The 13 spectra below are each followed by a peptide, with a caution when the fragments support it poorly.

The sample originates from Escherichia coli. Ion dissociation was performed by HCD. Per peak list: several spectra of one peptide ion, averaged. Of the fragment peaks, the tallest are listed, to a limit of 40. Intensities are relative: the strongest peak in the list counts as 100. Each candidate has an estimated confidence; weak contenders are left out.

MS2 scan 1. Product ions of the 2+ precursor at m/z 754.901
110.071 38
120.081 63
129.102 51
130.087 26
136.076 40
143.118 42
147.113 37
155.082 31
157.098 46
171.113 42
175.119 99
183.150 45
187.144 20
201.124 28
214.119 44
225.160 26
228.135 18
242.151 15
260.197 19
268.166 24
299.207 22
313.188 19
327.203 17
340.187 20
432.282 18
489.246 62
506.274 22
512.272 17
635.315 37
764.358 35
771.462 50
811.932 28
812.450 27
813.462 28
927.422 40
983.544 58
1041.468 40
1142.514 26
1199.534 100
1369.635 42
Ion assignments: 147.113 is y1; 260.197 is y2; 432.282 is y4; 771.462 is y7; 983.544 is y9; 129.102 is y1-H2O; 130.087 is y1-NH3
Interpretation: GNSGPLPDPIETAIK (probable, 90%)
Modified residues: none
Elemental formula: C66H109N17O23
Monoisotopic mass: 1507.7882 Da

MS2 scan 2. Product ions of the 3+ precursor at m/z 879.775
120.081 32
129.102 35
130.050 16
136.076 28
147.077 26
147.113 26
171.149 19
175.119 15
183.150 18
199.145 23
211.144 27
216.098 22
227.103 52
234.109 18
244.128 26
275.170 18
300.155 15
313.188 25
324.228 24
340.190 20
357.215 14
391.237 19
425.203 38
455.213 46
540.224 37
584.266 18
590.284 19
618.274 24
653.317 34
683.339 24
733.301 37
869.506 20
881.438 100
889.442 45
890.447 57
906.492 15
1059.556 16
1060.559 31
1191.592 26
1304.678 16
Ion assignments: 147.077 is y1; 234.109 is y2; 199.145 is b2; 313.188 is b3; 130.050 is y1-NH3; 216.098 is y2-H2O; 171.149 is a2
Interpretation: VVNPSDDPIAASQAVVLSQAQAQNSQ (uncertain, 60%); else anything else (uncertain, 40%)

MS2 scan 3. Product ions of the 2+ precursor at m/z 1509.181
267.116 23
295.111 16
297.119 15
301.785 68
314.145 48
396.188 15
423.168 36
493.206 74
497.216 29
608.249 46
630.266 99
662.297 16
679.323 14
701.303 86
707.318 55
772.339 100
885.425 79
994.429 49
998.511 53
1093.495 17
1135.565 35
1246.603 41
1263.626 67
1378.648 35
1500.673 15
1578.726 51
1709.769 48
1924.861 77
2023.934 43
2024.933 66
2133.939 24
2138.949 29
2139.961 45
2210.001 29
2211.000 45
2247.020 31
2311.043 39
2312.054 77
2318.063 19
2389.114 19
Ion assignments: 493.206 is y4; 630.266 is y5; 701.303 is y6; 772.339 is y7; 885.425 is y8; 998.511 is y9; 1135.565 is y10; 1263.626 is y11; 1378.648 is y12; 1578.726 is y14; 1709.769 is y15; 1924.861 is y17; 2023.934 is y18; 2138.949 is y19; 2210.001 is y20; 2311.043 is y21; 295.111 is b2; 423.168 is b3; 608.249 is b5; 707.318 is b6; 994.429 is b9; 1093.495 is b10; 1246.603 is y11-NH3; 267.116 is a2; 679.323 is a6; 1500.673 is precursor-NH3++; 314.145 is int QGQ; 2024.933 is y18 iso1; 2139.961 is y19 iso1; 2211.000 is y20 iso1; 2312.054 is y21 iso1
Interpretation: YMQGQVTADVSQMAEDQHLLAAHC[Carbamidomethyl]DAK (secure, 99%)
Modified residues: carbamidomethylation on C24
Elemental formula: C125H197N37O44S3
Monoisotopic mass: 3016.3477 Da

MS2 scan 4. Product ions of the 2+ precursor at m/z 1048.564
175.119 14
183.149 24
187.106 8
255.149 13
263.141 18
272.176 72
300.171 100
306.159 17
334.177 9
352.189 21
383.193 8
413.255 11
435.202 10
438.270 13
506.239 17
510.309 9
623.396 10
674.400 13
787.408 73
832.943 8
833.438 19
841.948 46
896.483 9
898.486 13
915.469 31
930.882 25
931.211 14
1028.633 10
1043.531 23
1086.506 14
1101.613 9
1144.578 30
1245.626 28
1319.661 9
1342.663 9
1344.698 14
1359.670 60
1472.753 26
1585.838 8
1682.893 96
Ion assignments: 175.119 is y1; 306.159 is y2; 435.202 is y3; 506.239 is y4; 787.408 is y7; 915.469 is y8; 1043.531 is y9; 1144.578 is y10; 1245.626 is y11; 300.171 is b2; 413.255 is b3; 510.309 is b4; 623.396 is b5; 833.438 is y15-H2O++; 272.176 is a2
Interpretation: WLIPLLN[Deamidated]TTQQPALAEMR (secure, 99%)
Modified residues: deamidation on N7
Elemental formula: C95H154N24O27S
Monoisotopic mass: 2095.1136 Da

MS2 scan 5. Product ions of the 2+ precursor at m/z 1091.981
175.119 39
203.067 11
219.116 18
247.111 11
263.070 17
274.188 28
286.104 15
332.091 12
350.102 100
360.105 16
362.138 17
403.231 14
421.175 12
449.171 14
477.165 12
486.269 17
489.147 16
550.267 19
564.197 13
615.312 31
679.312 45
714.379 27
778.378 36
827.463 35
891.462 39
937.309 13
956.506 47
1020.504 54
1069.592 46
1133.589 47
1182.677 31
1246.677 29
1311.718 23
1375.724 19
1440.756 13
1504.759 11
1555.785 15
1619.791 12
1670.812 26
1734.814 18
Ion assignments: 175.119 is y1; 274.188 is y2; 403.231 is y3; 550.267 is y4; 679.312 is y5; 778.378 is y6; 891.462 is y7; 1020.504 is y8; 1133.589 is y9; 1246.677 is y10; 1375.724 is y11; 1504.759 is y12; 1619.791 is y13; 1734.814 is y14; 486.269 is y4-CH4SO; 615.312 is y5-CH4SO; 714.379 is y6-CH4SO; 827.463 is y7-CH4SO; 956.506 is y8-CH4SO; 1069.592 is y9-CH4SO; 1182.677 is y10-CH4SO; 1311.718 is y11-CH4SO; 1440.756 is y12-CH4SO; 1555.785 is y13-CH4SO; 1670.812 is y14-CH4SO; 360.105 is int DDE; 489.147 is int DDEE
Interpretation: CDMVDDEELLELVEM[Oxidation]EVR (secure, 99%)
Modified residues: oxidation on M15
Elemental formula: C89H147N21O36S3
Monoisotopic mass: 2181.9480 Da

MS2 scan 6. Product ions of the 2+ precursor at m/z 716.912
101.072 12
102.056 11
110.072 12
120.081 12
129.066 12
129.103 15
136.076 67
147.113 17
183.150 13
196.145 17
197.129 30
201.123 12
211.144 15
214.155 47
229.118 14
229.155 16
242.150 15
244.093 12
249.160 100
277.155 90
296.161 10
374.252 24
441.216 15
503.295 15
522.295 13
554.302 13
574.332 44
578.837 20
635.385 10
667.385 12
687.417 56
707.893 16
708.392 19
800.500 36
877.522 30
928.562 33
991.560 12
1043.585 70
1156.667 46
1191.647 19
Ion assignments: 147.113 is y1; 374.252 is y3; 503.295 is y4; 574.332 is y5; 687.417 is y6; 800.500 is y7; 928.562 is y8; 1043.585 is y9; 522.295 is y9++; 1156.667 is y10; 578.837 is y10++; 635.385 is y11++; 277.155 is b2; 129.103 is y1-H2O; 249.160 is a2; 708.392 is precursor-NH3++; 201.123 is int ID-CO; 214.155 is int QL-CO; 229.118 is int ID; 242.150 is int QL; 244.093 is int DQ; 101.072 is imm. Q; 102.056 is imm. E; 136.076 is imm. Y
Interpretation: YLIDQLLAEARK (secure, 99%)
Modified residues: none
Elemental formula: C65H109N17O19
Monoisotopic mass: 1431.8086 Da

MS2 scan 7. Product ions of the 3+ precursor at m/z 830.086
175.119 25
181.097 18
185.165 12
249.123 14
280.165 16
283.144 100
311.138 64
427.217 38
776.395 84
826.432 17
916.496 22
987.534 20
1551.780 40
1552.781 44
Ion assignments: 175.119 is y1; 916.496 is y8; 987.534 is y9; 1551.780 is y14; 776.395 is y14++; 311.138 is b2; 283.144 is a2; 249.123 is int FT; 427.217 is int PTVE; 1552.781 is y14 iso1
Interpretation: YFTPTVEVPIC[Carbamidomethyl]GHATVAAHYVR (uncertain, 60%); else anything else (uncertain, 40%)

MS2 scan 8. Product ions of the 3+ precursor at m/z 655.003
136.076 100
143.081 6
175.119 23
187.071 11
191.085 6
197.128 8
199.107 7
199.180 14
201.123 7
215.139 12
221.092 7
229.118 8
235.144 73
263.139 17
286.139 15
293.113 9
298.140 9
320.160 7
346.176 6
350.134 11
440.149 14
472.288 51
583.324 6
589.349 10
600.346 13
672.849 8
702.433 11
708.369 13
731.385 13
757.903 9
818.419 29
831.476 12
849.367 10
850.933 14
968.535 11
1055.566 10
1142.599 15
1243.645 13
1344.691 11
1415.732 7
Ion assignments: 175.119 is y1; 589.349 is y5; 702.433 is y6; 831.476 is y7; 968.535 is y8; 1055.566 is y9; 1142.599 is y10; 1243.645 is y11; 1344.691 is y12; 672.849 is y12++; 1415.732 is y13; 708.369 is y13++; 757.903 is y14++; 850.933 is y16++; 263.139 is b2; 320.160 is b3; 235.144 is a2; 187.071 is int GE; 201.123 is int EV-CO; 221.092 is int YG; 229.118 is int EV; 286.139 is int GEV; 350.134 is int YGE; 136.076 is imm. Y
Interpretation: VYGEVATTSSHELAMIVR (secure, 99%)
Modified residues: none
Elemental formula: C85H139N23O28S
Monoisotopic mass: 1961.9881 Da

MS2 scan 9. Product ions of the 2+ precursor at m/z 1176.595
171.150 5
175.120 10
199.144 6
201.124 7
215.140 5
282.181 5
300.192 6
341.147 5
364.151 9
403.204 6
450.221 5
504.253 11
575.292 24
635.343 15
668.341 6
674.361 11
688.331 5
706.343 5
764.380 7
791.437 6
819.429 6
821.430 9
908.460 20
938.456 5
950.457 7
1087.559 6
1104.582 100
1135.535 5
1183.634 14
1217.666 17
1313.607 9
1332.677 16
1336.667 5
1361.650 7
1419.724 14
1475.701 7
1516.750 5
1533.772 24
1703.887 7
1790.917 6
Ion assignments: 175.120 is y1; 403.204 is y3; 504.253 is y4; 575.292 is y5; 674.361 is y6; 821.430 is y7; 908.460 is y8; 1104.582 is y10; 1217.666 is y11; 1419.724 is y13; 1533.772 is y14; 1703.887 is y16; 1790.917 is y17; 199.144 is b2; 300.192 is b3; 706.343 is b7; 819.429 is b8; 1135.535 is b11; 1087.559 is y10-NH3; 1516.750 is y14-NH3; 282.181 is b3-H2O; 688.331 is b7-H2O; 171.150 is a2; 791.437 is a8; 201.124 is int VT; 364.151 is int TFD
Interpretation: VVTFDSGINSDIPVSFVATNNR (secure, 99%)
Modified residues: none
Elemental formula: C103H162N28O35
Monoisotopic mass: 2351.1757 Da

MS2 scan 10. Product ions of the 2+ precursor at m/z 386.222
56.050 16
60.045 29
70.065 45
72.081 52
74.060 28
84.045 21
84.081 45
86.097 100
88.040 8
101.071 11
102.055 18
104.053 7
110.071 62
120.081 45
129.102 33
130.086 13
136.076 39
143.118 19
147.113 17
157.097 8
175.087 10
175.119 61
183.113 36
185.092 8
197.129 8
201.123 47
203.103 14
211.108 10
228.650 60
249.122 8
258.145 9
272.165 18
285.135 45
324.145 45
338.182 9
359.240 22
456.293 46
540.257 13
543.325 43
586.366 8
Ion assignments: 175.119 is y1; 359.240 is y3; 456.293 is y4; 228.650 is y4++; 543.325 is y5; 272.165 is y5++; 211.108 is b2-H2O; 102.055 is a1; 201.123 is a2; 157.097 is int SP-CO; 185.092 is int SP; 60.045 is imm. S; 70.065 is imm. P; 72.081 is imm. V; 84.045 is imm. E-H2O; 86.097 is imm. L/I
Interpretation: EVSPAIR (secure, 98%)
Modified residues: none
Elemental formula: C33H58N10O11
Monoisotopic mass: 770.4287 Da

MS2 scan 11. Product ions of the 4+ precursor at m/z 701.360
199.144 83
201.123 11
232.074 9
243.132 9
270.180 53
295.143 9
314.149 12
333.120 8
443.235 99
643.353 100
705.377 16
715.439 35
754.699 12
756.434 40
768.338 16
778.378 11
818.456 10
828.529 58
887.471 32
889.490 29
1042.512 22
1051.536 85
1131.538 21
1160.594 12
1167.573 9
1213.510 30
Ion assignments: 705.377 is y6; 818.456 is y7; 889.490 is y8; 1160.594 is y11; 1051.536 is y20++; 1131.538 is y21++; 754.699 is y21+++; 778.378 is y22+++; 199.144 is b2; 270.180 is b3; 1042.512 is y20-H2O++; 201.123 is int VT; 232.074 is int AC[Carbamidomethyl]; 243.132 is int IE; 333.120 is int TAC[Carbamidomethyl]
Interpretation: VVAVTAC[Carbamidomethyl]PTGVAHTFMAAEAIETEAKK (probable, 90%)
Modified residues: carbamidomethylation on C7
Elemental formula: C122H200N32O39S2
Monoisotopic mass: 2801.4092 Da

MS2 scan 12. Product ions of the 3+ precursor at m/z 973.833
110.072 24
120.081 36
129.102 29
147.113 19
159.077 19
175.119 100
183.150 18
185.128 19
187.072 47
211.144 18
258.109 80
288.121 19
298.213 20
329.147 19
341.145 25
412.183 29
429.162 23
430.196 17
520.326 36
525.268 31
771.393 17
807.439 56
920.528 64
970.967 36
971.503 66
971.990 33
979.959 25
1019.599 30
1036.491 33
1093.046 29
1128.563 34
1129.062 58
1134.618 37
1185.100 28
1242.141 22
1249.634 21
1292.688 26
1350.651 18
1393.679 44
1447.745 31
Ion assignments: 175.119 is y1; 520.326 is y4; 807.439 is y7; 920.528 is y8; 1019.599 is y9; 1134.618 is y10; 1447.745 is y13; 187.072 is b2; 258.109 is b3; 329.147 is b4; 430.196 is b5; 412.183 is b5-H2O; 525.268 is b6-H2O; 159.077 is a2; 288.121 is int SAE; 429.162 is int PTDD; 120.081 is imm. F
Interpretation: ADAATLLTLLTSDDAPTDDVLSAEFVVR (probable, 90%)
Modified residues: none
Elemental formula: C127H207N31O47
Monoisotopic mass: 2918.4761 Da

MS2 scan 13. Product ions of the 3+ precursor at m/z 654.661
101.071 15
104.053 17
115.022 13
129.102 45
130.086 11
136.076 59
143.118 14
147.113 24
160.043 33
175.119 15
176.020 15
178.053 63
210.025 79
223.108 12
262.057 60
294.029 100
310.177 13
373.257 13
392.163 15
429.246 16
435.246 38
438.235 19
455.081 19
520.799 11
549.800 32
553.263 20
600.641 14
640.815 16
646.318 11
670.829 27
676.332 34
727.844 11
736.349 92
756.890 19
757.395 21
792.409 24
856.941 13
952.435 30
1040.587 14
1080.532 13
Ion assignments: 175.119 is y1; 373.257 is y3; 549.800 is y9++; 756.890 is y13++; 792.409 is y14++; 223.108 is a2; 101.071 is imm. Q; 136.076 is imm. Y; 757.395 is y13++ iso1
Interpretation: YSQAGKNDEREVPDVVR (probable, 90%)
Modified residues: none
Elemental formula: C82H132N26O30
Monoisotopic mass: 1960.9603 Da